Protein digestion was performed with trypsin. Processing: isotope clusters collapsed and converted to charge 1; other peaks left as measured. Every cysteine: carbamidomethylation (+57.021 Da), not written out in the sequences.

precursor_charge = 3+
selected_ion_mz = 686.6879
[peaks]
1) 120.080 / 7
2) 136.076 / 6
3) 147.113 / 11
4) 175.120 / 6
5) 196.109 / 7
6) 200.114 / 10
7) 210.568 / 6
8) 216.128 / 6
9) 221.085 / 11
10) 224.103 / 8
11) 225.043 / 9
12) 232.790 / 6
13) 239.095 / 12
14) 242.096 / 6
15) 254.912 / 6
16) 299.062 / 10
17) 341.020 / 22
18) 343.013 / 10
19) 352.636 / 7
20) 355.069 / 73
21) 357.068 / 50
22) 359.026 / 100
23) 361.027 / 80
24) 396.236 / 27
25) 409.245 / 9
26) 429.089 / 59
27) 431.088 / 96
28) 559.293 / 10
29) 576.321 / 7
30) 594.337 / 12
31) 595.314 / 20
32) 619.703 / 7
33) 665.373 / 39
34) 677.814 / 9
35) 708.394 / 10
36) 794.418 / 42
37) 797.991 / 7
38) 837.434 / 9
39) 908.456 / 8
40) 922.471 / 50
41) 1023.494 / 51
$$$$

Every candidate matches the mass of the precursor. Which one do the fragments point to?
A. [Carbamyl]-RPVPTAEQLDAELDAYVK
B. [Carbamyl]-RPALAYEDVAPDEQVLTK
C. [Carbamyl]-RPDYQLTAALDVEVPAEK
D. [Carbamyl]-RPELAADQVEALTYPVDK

Result: A, [Carbamyl]-RPVPTAEQLDAELDAYVK. b and y ions with a match: 12 for A, 2 for B, 2 for C and 2 for D.

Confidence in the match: 90%
Peaks accounted for: {"1023.494": "y9+", "922.471": "b8+", "794.418": "b7+", "665.373": "b6+", "396.236": "b3+", "595.314": "y5+", "594.337": "b5+", "147.113": "y1+", "708.394": "y6+", "200.114": "b1+", "837.434": "y7+", "409.245": "y3+", "576.321": "b5-H2O+", "136.076": "imm Y"}